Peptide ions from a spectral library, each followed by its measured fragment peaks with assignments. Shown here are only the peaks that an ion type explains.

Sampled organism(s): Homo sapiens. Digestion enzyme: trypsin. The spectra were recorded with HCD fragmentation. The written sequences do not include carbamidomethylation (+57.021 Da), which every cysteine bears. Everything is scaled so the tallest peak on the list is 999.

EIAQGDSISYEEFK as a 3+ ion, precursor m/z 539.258
101.072	83	Imm-Q
102.056	133	a1
120.082	309	Imm-F
129.103	430	y1-H2O
130.087	295	y1-NH3
136.076	396	Imm-Y
147.114	506	y1
215.140	288	a2
225.124	99	b2-H2O
243.135	139	b2
294.183	372	y2
296.163	146	b3-H2O
301.114	83	int QGD
313.189	100	int IAQ
372.150	81	int AQGD
380.146	81	int SYE
405.217	133	y3-H2O
423.224	109	y3
424.222	110	b4-H2O
509.188	99	int SYEE
534.256	89	y4-H2O
552.268	322	y4
683.301	160	b7-H2O
701.313	116	b7
715.332	277	y5
802.366	999	y6
Reliability: 0.99